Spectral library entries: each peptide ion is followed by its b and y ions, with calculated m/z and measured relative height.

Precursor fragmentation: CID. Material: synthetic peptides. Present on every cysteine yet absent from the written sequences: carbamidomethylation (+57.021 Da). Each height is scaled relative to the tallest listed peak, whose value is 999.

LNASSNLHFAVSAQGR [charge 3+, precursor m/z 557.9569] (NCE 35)
175.119 [14] (y1)
216.122 [5] (y4^2)
228.134 [316] (b2)
232.140 [116] (y2)
259.638 [21] (y5^2)
299.171 [141] (b3)
309.172 [23] (y6^2)
360.199 [61] (y3)
386.203 [41] (b4)
418.225 [11] (y8^2)
419.214 [26] (b8^2)
431.236 [100] (y4)
473.235 [22] (b5)
486.754 [86] (y9^2)
492.749 [52] (b9^2)
518.268 [371] (y5)
528.267 [116] (b10^2)
543.296 [105] (y10^2)
577.801 [106] (b11^2)
587.278 [18] (b6)
600.318 [142] (y11^2)
617.337 [187] (y6)
621.317 [40] (b12^2)
643.834 [999] (y12^2)
656.836 [44] (b13^2)
687.350 [873] (y13^2)
688.374 [725] (y7)
700.362 [16] (b7)
720.865 [20] (b14^2)
749.376 [19] (b15^2)
835.442 [74] (y8)
837.421 [12] (b8)
972.501 [19] (y9)
984.490 [2] (b9)
1055.527 [11] (b10)
1085.585 [3] (y10)
1199.628 [1] (y11)

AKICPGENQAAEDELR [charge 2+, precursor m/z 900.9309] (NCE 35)
288.203 [41] (y2)
313.223 [33] (b3)
417.246 [132] (y3)
466.228 [15] (y8^2)
473.254 [137] (b4)
523.249 [17] (y9^2)
532.273 [61] (y4)
535.258 [12] (b10^2)
570.307 [18] (b5)
570.777 [3] (b11^2)
616.281 [13] (y11^2)
627.328 [18] (b6)
635.298 [20] (b12^2)
661.315 [90] (y5)
664.807 [339] (y12^2)
732.352 [131] (y6)
744.823 [424] (y13^2)
756.371 [74] (b7)
757.333 [35] (b14^2)
801.365 [82] (y14^2)
803.389 [151] (y7)
813.875 [15] (b15^2)
865.412 [187] (y15^2)
870.414 [77] (b8)
931.448 [60] (y8)
998.472 [20] (b9)
1045.491 [207] (y9)
1069.510 [27] (b10)
1140.547 [39] (b11)
1174.533 [26] (y10)
1231.555 [70] (y11)
1269.589 [54] (b12)
1328.608 [999] (y12)
1384.616 [157] (b13)
1488.638 [210] (y13)
1513.659 [57] (b14)
1601.722 [85] (y14)
1626.743 [30] (b15)

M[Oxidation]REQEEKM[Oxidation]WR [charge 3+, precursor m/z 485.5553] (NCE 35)
175.119 [64] (y1)
181.103 [11] (y2^2)
217.097 [10] (b3^2)
254.620 [31] (y3^2)
281.126 [30] (b4^2)
304.144 [37] (b2)
318.668 [229] (y4^2)
345.647 [48] (b5^2)
361.198 [207] (y2)
383.189 [842] (y5^2)
410.169 [51] (b6^2)
433.186 [331] (b3)
447.711 [29] (y6^2)
508.234 [476] (y3)
511.740 [179] (y7^2)
547.734 [34] (b8^2)
561.245 [165] (b4)
576.261 [43] (y8^2)
636.329 [256] (y4)
640.774 [58] (b9^2)
654.312 [31] (y9^2)
690.288 [999] (b5)
765.371 [64] (y5)
819.330 [364] (b6)
894.414 [14] (y6)
947.425 [42] (b7)

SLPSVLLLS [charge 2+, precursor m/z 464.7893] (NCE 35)
201.123 [192] (b2)
219.134 [144] (y2)
298.176 [16] (b3)
332.218 [582] (y3)
385.208 [71] (b4)
445.302 [559] (y4)
484.277 [360] (b5)
544.370 [36] (y5)
597.361 [999] (b6)
631.403 [26] (y6)
710.445 [270] (b7)
728.455 [295] (y7)
823.529 [396] (b8)
841.539 [6] (y8)

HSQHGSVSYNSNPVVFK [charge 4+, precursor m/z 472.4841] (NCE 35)
147.113 [12] (y1)
177.082 [1] (b3^2)
183.084 [1] (b5^3)
197.128 [6] (y3^2)
212.095 [1] (b6^3)
225.098 [6] (b2)
245.611 [47] (b4^2)
246.663 [3] (y4^2)
274.122 [21] (b5^2)
274.128 [21] (b8^3)
294.181 [47] (y2)
295.189 [406] (y5^2)
317.638 [11] (b6^2)
328.483 [18] (b9^3)
352.211 [135] (y6^2)
353.157 [18] (b3)
366.497 [270] (b10^3)
393.250 [70] (y3)
395.508 [554] (b11^3)
395.727 [554] (y7^2)
410.688 [201] (b8^2)
433.522 [204] (b12^3)
465.873 [53] (b13^3)
490.216 [31] (b4)
492.220 [275] (b9^2)
492.318 [275] (y4)
498.896 [42] (b14^3)
531.918 [62] (b15^3)
534.280 [10] (y9^2)
547.237 [6] (b5)
549.242 [732] (b10^2)
580.941 [29] (b16^3)
583.957 [245] (y16^3)
589.371 [999] (y5)
592.758 [279] (b11^2)
627.330 [17] (y11^2)
634.269 [3] (b6)
649.779 [238] (b12^2)
699.357 [4] (y13^2)
703.414 [189] (y6)
733.338 [11] (b7)
747.840 [17] (b14^2)
790.446 [74] (y7)
797.374 [20] (b15^2)
820.370 [3] (b8)
875.431 [1] (y16^2)
904.489 [3] (y8)
983.433 [1] (b9)
1154.584 [1] (y10)

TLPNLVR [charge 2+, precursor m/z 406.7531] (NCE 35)
175.119 [9] (y1)
215.139 [335] (b2)
251.161 [1] (y4^2)
274.187 [6] (y2)
299.687 [804] (y5^2)
312.192 [2] (b3)
356.229 [3] (y6^2)
387.271 [2] (y3)
426.235 [1] (b4)
501.314 [5] (y4)
539.319 [8] (b5)
598.367 [999] (y5)
638.387 [9] (b6)

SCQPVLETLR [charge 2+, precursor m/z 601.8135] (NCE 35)
175.119 [16] (y1)
248.070 [173] (b2)
288.203 [31] (y2)
316.192 [4] (y5^2)
365.727 [6] (y6^2)
376.129 [168] (b3)
389.251 [91] (y3)
414.253 [4] (y7^2)
473.181 [10] (b4)
478.282 [117] (y8^2)
518.293 [154] (y4)
558.298 [59] (y9^2)
572.250 [94] (b5)
631.377 [107] (y5)
685.334 [111] (b6)
730.446 [33] (y6)
814.376 [70] (b7)
827.499 [999] (y7)
915.424 [24] (b8)
955.557 [377] (y8)
1028.508 [22] (b9)
1115.588 [1] (y9)

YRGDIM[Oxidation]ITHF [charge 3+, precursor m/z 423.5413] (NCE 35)
152.076 [1] (y2^2)
160.589 [1] (b2^2)
166.086 [68] (y1)
189.100 [1] (b3^2)
259.142 [91] (y4^2)
303.145 [129] (y2)
303.156 [129] (b5^2)
320.172 [50] (b2)
332.660 [500] (y5^2)
376.673 [810] (b6^2)
377.193 [283] (b3)
389.202 [451] (y6^2)
404.193 [370] (y3)
433.215 [103] (b7^2)
446.715 [2] (y7^2)
475.226 [21] (y8^2)
483.739 [43] (b8^2)
492.220 [265] (b4)
517.277 [999] (y4)
552.269 [122] (b9^2)
553.277 [31] (y9^2)
605.304 [396] (b5)
664.312 [114] (y5)
752.340 [107] (b6)
777.396 [2] (y6)
865.424 [1] (b7)
949.445 [1] (y8)
966.471 [1] (b8)

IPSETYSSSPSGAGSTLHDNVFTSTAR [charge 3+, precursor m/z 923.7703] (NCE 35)
268.145 [3] (y5^2)
298.176 [31] (b3)
347.204 [24] (y3)
391.214 [8] (y7^2)
427.219 [40] (b4)
434.236 [27] (y4)
448.235 [17] (y8^2)
528.266 [56] (b5)
535.283 [61] (y5)
574.278 [148] (y10^2)
681.344 [57] (y12^2)
682.352 [176] (y6)
691.330 [63] (b6)
753.371 [92] (y14^2)
778.362 [70] (b7)
781.420 [68] (y7)
788.889 [25] (y15^2)
817.400 [126] (y16^2)
865.394 [77] (b8)
880.410 [464] (b18^2)
895.463 [270] (y8)
909.442 [783] (y18^2)
937.924 [91] (b19^2)
952.958 [443] (y19^2)
996.474 [468] (y20^2)
1010.490 [227] (y9)
1039.990 [999] (y21^2)
1044.479 [80] (b21^2)
1049.479 [43] (b10)
1118.014 [29] (b22^2)
1121.522 [554] (y22^2)
1136.511 [44] (b11)
1147.549 [279] (y10)
1168.537 [54] (b23^2)
1172.046 [532] (y23^2)
1193.532 [51] (b12)
1236.567 [193] (y24^2)
1260.633 [61] (y11)
1262.577 [74] (b25^2)
1264.569 [66] (b13)
1280.083 [617] (y25^2)
1298.096 [59] (b26^2)
1321.591 [21] (b14)
1328.610 [104] (y26^2)
1361.681 [29] (y12)
1408.623 [18] (b15)
1448.713 [22] (y13)
1505.734 [26] (y14)
1509.670 [7] (b16)
1576.771 [5] (y15)
1622.754 [30] (b17)
1633.793 [5] (y16)
1720.825 [2] (y17)
1817.878 [9] (y18)

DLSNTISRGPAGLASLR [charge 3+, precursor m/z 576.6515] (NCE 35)
175.119 [4] (y1)
229.118 [136] (b2)
280.182 [5] (y5^2)
288.203 [27] (y2)
308.692 [1] (y6^2)
316.150 [49] (b3)
344.211 [1] (y7^2)
375.235 [108] (y3)
392.737 [156] (y8^2)
421.248 [62] (y9^2)
430.193 [29] (b4)
444.233 [48] (b8^2)
446.272 [219] (y4)
472.743 [55] (b9^2)
499.299 [103] (y10^2)
521.270 [33] (b10^2)
531.241 [93] (b5)
542.815 [333] (y11^2)
556.788 [239] (b11^2)
559.356 [156] (y5)
585.299 [36] (b12^2)
599.357 [391] (y12^2)
616.378 [218] (y6)
641.841 [248] (b13^2)
644.325 [68] (b6)
649.881 [231] (y13^2)
677.360 [72] (b14^2)
687.415 [42] (y7)
706.902 [257] (y14^2)
720.876 [47] (b15^2)
731.357 [21] (b7)
750.418 [999] (y15^2)
777.418 [13] (b16^2)
784.468 [50] (y8)
841.489 [69] (y9)
887.458 [25] (b8)
944.480 [57] (b9)
997.590 [1] (y10)
1112.569 [3] (b11)
1169.591 [4] (b12)

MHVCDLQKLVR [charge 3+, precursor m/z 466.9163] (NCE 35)
175.119 [15] (y1)
184.591 [1] (b3^2)
194.139 [1] (y3^2)
258.187 [10] (y4^2)
264.607 [3] (b4^2)
269.107 [236] (b2)
274.187 [18] (y2)
322.120 [6] (b5^2)
322.216 [6] (y5^2)
368.175 [57] (b3)
378.662 [224] (b6^2)
378.758 [224] (y6^2)
387.271 [65] (y3)
436.272 [42] (y7^2)
442.691 [5] (b7^2)
506.739 [3] (b8^2)
515.366 [76] (y4)
516.287 [237] (y8^2)
528.206 [5] (b4)
563.281 [9] (b9^2)
565.821 [999] (y9^2)
612.815 [7] (b10^2)
634.351 [301] (y10^2)
643.233 [124] (b5)
643.425 [124] (y5)
756.317 [28] (b6)
756.509 [28] (y6)
871.536 [14] (y7)
884.375 [14] (b7)
1012.470 [2] (b8)
1031.567 [7] (y8)
1130.635 [1] (y9)

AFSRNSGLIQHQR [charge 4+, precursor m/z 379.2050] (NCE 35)
147.417 [8] (y3^3)
152.092 [1] (y2^2)
175.119 [10] (y1)
219.113 [300] (b2)
220.622 [52] (y3^2)
231.627 [12] (b4^2)
265.493 [9] (y6^3)
284.500 [22] (y7^3)
284.651 [22] (y4^2)
288.648 [14] (b5^2)
303.178 [27] (y2)
306.145 [11] (b3)
313.510 [61] (y8^3)
332.164 [19] (b6^2)
341.193 [83] (y5^2)
351.525 [37] (y9^3)
360.675 [15] (b7^2)
397.735 [64] (y6^2)
403.558 [50] (y10^3)
404.548 [19] (b11^3)
417.217 [5] (b8^2)
440.236 [52] (y3)
447.234 [6] (b12^3)
462.246 [10] (b4)
469.762 [134] (y8^2)
481.592 [999] (y12^3)
526.783 [51] (y9^2)
568.295 [35] (y4)
576.289 [10] (b5)
606.318 [1] (b11^2)
648.350 [2] (y11^2)
663.321 [2] (b6)
670.347 [12] (b12^2)
681.379 [8] (y5)
720.342 [3] (b7)
721.884 [1] (y12^2)
794.463 [1] (y6)
833.426 [2] (b8)
851.485 [1] (y7)
946.510 [1] (b9)

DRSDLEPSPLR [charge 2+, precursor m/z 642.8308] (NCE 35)
272.135 [15] (b2)
285.174 [1] (y5^2)
288.203 [1] (y2)
294.143 [1] (b5^2)
359.167 [51] (b3)
385.256 [19] (y3)
406.237 [1] (y7^2)
407.190 [1] (b7^2)
450.707 [1] (b8^2)
463.751 [1] (y8^2)
472.288 [13] (y4)
474.194 [236] (b4)
499.233 [7] (b9^2)
507.267 [2] (y9^2)
555.775 [3] (b10^2)
569.341 [540] (y5)
585.317 [999] (y10^2)
587.278 [42] (b5)
698.383 [46] (y6)
716.321 [364] (b6)
811.467 [280] (y7)
813.374 [8] (b7)
900.406 [54] (b8)
926.494 [19] (y8)
997.458 [2] (b9)
1013.526 [71] (y9)
1110.543 [61] (b10)

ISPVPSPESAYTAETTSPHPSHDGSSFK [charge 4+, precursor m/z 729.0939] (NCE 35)
234.626 [5] (y4^2)
263.137 [4] (y5^2)
294.181 [14] (y2)
298.176 [24] (b3)
321.151 [5] (y9^3)
381.213 [10] (y3)
389.180 [12] (y7^2)
397.245 [125] (b4)
399.188 [17] (y11^3)
428.199 [6] (y12^3)
468.245 [5] (y4)
481.222 [33] (y9^2)
494.297 [12] (b5)
495.564 [25] (y14^3)
525.267 [9] (y5)
538.578 [16] (y15^3)
549.752 [40] (y10^2)
562.257 [46] (y16^3)
581.329 [45] (b6)
595.939 [134] (y17^3)
598.278 [225] (y11^2)
640.294 [43] (y6)
641.794 [277] (y12^2)
650.294 [102] (y18^3)
673.973 [24] (y19^3)
678.382 [18] (b7)
692.318 [215] (y13^2)
702.984 [75] (y20^3)
742.842 [293] (y14^2)
758.694 [3] (b22^3)
777.353 [12] (y7)
778.349 [176] (y22^3)
807.359 [471] (y23^3)
807.363 [471] (y15^2)
807.425 [471] (b8)
842.882 [329] (y16^2)
845.054 [12] (b25^3)
864.385 [40] (y8)
872.733 [70] (y25^3)
874.065 [12] (b26^3)
893.406 [289] (y17^2)
894.457 [73] (b9)
905.084 [999] (y26^3)
923.088 [27] (b27^3)
934.095 [119] (y27^3)
961.437 [26] (y9)
965.494 [53] (b10)
974.937 [161] (y18^2)
976.965 [18] (b19^2)
1010.456 [49] (y19^2)
1025.492 [19] (b20^2)
1053.972 [27] (y20^2)
1098.496 [2] (y10)
1118.493 [17] (y21^2)
1128.557 [31] (b11)
1137.537 [2] (b22^2)
1167.019 [53] (y22^2)
1210.536 [2] (y23^2)
1229.605 [19] (b12)
1259.062 [137] (y24^2)
1282.581 [6] (y12)
1300.642 [5] (b13)
1308.596 [2] (y25^2)
1310.594 [3] (b26^2)
1400.638 [1] (y27^2)
1429.685 [9] (b14)